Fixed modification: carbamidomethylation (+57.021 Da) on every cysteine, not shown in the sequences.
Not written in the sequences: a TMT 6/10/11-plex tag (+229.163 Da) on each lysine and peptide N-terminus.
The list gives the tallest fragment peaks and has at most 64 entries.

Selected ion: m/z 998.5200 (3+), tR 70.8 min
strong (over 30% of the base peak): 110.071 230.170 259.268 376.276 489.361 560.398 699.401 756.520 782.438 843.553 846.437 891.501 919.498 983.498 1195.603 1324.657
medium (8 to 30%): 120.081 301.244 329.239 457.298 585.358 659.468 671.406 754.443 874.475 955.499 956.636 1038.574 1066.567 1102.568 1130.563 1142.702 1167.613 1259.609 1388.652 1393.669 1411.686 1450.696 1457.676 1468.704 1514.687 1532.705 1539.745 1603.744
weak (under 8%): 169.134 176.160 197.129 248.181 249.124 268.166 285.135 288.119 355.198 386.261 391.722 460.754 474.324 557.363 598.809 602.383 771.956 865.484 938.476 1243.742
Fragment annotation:
y1: 376.276
y2: 489.361
y3: 560.398
y4: 659.468
y5: 756.520
y6: 843.553
y7: 956.636
y9: 1142.702
y10: 1243.742
b1: 329.239
b2: 386.261
b3: 457.298
b4: 585.358
b5: 699.401
b6: 846.437
b7: 983.498
b8: 1130.563
b9: 1259.609
b10: 1388.652
b12: 1532.705
b13: 1603.744
y23-NH3++: 1324.657
b6-CH4SO: 782.438
b7-CH4SO: 919.498
b8-CH4SO: 1066.567
b9-CH4SO: 1195.603
b11-CH4SO: 1411.686
b11-H2O: 1457.676
b12-CH4SO: 1468.704
b12-H2O: 1514.687
b13-CH4SO: 1539.745
a1: 301.244
a4: 557.363
a5: 671.406
a7: 955.499
a8: 1102.568
internal PV-CO: 169.134
internal PV: 197.129
internal FT: 249.124
internal PVA: 268.166
internal HF: 285.135
internal TGE: 288.119
internal SPVA: 355.198
imm. H: 110.071
imm. F: 120.081
cleaved tag: 230.170
Match: VGAQNM(ox)HFEESGAFTGEISPVALK
Conf.: 99%
Could also be: none found
Modifications: oxidation on M6 | Molecular formula: C127[13C]8H211N31[15N]2O41S | Theoretical neutral mass: 2992.5370 Da | Mass error: +0.4 ppm | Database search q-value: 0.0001 | Organism: Bacillus subtilis | Residues whose order the peaks leave open: S11-G12, G16-E17

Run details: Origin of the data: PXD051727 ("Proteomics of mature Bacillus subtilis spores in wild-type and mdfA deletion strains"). This one is from Bacillus subtilis PY79. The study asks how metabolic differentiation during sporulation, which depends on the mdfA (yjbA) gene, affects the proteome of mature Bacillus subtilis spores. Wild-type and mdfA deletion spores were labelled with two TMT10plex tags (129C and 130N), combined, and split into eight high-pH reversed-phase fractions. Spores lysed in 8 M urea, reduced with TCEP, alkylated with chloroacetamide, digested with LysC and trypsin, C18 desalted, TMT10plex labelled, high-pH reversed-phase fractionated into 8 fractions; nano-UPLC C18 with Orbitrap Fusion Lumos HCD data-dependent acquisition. The sample: strain: PY79; material: mature spores; extract: high pH reversed-phase peptide fraction; fraction: 4. The proteins underwent trypsin digestion.